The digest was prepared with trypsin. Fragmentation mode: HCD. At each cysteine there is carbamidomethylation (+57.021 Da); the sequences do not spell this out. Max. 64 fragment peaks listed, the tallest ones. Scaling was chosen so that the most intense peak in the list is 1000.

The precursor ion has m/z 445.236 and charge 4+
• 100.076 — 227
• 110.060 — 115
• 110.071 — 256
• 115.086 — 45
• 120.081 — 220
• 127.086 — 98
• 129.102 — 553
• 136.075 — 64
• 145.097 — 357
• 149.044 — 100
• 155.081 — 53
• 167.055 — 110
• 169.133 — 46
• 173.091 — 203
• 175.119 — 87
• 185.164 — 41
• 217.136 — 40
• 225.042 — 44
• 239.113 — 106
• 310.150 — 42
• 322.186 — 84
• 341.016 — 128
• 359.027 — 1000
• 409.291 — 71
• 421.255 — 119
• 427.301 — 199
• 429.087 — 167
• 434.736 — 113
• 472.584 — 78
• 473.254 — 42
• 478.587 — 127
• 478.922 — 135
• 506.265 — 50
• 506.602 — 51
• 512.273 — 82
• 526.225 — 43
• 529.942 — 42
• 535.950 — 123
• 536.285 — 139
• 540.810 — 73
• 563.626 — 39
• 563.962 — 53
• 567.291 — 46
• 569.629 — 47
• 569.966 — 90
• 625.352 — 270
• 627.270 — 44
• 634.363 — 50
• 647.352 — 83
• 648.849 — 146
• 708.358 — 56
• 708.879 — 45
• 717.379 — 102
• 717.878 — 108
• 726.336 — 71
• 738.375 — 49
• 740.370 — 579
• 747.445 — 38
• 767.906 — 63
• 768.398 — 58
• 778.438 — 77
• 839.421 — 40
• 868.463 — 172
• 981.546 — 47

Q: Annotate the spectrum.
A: {"175.119": "y1+", "322.186": "y2+", "421.255": "y3+", "740.370": "y6+", "868.463": "y7+", "434.736": "y7++", "981.546": "y8+", "540.810": "y9++", "648.849": "y11++", "717.379": "y12++", "478.587": "y12+++", "767.906": "y13++", "512.273": "y13+++", "535.950": "y14+++", "569.629": "y15+++", "173.091": "b2+", "155.081": "b2-H2O+", "145.097": "a2+", "239.113": "int. TH", "310.150": "int. ATH", "110.071": "immonium H", "120.081": "immonium F", "478.922": "y12+++ M+1", "536.285": "y14+++ M+1", "569.966": "y15+++ M+1", "717.878": "y12++ M+1"}

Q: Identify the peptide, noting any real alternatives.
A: ATATHTDVLKDGFVFR
Confidence in the match: 99%
Other possibilities: n/a

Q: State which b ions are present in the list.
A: b2.

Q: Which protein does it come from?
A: Nucleolar protein 6 (NOL6, Q9H6R4), residues 779 to 794.